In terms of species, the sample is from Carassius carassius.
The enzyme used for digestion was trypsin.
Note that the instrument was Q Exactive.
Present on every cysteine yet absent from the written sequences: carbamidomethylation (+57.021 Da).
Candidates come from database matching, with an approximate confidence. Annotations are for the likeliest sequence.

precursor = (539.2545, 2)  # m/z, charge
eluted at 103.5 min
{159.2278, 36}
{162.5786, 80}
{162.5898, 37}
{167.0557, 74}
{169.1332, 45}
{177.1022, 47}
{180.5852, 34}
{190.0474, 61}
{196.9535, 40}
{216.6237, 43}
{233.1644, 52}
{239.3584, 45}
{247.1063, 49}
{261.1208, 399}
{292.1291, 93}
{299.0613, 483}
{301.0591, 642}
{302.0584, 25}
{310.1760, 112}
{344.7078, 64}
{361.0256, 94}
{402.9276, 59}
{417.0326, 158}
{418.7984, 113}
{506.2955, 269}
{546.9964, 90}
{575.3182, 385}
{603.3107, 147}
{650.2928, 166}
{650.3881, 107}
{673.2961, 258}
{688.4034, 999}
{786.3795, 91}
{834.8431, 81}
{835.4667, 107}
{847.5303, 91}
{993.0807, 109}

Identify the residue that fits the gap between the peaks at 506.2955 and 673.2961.
The two peaks differ by 167.0006; this matches serine (S) with phosphorylation, residue mass 166.9984.

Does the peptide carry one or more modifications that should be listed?
Yep: phosphorylation on S5.

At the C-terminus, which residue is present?
It is lysine (K).

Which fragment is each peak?
b3 at 292.1291; y2 at 310.1760; y6-H3PO4^2+ at 344.7078; y4 at 506.2955; y5-H3PO4 at 575.3182; y5 at 673.2961; y6-H3PO4 at 688.4034; y6 at 786.3795; y7-H3PO4 at 835.4667

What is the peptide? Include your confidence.
1) SGFLS[Phospho]PVYK: 99%

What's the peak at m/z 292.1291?
m/z: 292.1291 | Ion: b3 | Description: the first 3 residues (SGF), charge 1+

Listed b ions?
b3.

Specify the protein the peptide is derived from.
Protein ELFN1-like (LOC113094812, A0A6P6P5Q4, Carassius auratus), residues 609 to 617 (not unique: other genes encoding it, 3).